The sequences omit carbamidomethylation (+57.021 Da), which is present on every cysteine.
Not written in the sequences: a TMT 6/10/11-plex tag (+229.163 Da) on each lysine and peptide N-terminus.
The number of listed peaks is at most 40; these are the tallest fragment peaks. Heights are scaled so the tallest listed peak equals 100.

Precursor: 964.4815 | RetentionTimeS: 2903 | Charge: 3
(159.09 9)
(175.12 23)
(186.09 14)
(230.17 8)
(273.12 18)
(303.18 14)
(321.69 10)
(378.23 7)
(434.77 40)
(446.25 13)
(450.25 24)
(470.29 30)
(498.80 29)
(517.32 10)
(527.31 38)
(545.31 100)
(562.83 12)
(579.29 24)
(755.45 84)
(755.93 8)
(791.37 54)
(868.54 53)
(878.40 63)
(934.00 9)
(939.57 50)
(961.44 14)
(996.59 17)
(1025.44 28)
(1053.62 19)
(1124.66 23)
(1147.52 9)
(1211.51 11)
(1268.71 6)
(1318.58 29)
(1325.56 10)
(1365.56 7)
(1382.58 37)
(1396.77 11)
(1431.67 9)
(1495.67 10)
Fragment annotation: 545.31 b3 | 755.45 b5 | 878.40 y7 | 791.37 y6 | 868.54 b6 | 939.57 b7 | 1382.58 y11 | 1318.58 y11-CH4SO | 1025.44 y8 | 579.29 y4 | 450.25 y3 | 1124.66 b10 | 175.12 y1 | 1053.62 b9 | 273.12 int. SGQ | 996.59 b8 | 961.44 y8-CH4SO | 186.09 int. GQ | 303.18 y2 | 446.25 b2 | 1396.77 b13 | 1211.51 y9 | 1495.67 y12 | 517.32 a3 | 1325.56 y10 | 1147.52 y9-CH4SO | 159.09 imm W | 1431.67 y12-CH4SO | 230.17 whole tag | 1365.56 y11-NH3 | 1268.71 b12
Interpretation: DTVPLLAGGASGQLGNWM(+15.99)SPDEFQR
Probability correct: 0.99
Lower-ranked matches: none found
Calculated mass: 2890.4122 Da | Precursor error: +3.6 ppm | Intensity explained: 81% | Bond coverage: 20 of 24 | Observed mass: 2890.423 Da | Order taken from the database: D1-T2, P4-L5, S11-G12, P20-D21

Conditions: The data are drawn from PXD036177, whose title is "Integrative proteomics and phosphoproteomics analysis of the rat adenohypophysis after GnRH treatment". This one is from Rattus norvegicus. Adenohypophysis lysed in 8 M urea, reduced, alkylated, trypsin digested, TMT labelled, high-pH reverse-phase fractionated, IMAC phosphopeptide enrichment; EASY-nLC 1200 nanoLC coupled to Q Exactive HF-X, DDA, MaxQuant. Recorded for this sample: material: adenohypophysis; multiplexed conditions: negative control and GnRH (gonadorelin) treated. Cleaved with trypsin. Fragmentation was carried out by HCD.